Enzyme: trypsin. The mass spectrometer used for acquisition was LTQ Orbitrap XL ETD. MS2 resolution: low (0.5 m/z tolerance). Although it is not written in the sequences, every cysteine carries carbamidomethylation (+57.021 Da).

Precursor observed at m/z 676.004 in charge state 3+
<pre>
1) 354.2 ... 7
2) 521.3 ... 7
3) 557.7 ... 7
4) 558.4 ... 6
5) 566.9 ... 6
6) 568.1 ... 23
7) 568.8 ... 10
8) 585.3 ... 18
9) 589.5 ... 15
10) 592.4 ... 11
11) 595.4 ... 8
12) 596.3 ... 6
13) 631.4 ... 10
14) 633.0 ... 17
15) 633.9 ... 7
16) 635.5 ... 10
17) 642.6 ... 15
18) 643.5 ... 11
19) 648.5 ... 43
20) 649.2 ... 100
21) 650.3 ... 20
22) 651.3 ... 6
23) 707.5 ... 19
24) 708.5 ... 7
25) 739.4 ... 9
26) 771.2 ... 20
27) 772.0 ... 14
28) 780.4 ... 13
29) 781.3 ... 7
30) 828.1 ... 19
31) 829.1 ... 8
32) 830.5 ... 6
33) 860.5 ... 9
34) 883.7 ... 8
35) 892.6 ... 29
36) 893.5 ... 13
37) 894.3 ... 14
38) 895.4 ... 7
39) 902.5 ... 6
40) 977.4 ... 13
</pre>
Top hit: EIELKDKFENMGAQM[+15.9949]VK
Assignment confidence: 0.99
Mods: oxidation on M15; Chemical formula: C87H144N22O29S2; Bonds covered: 10 of 16; Neutral mass: 2024.990 Da; Order not fixed by the main ion series: D6-E9, Q14-K17
Peaks accounted for: 521.3 y4+, 592.4 y5+, 649.2 y6+, 780.4 y7+, 894.3 y8+, 707.5 y12++, 771.2 y13++, 828.1 y14++, 892.6 y15++, 633.0 y16+++, 566.9 b9++, 354.2 b3-H2O+, 650.3 y6+ 13C, 781.3 y7+ 13C, 895.4 y8+ 13C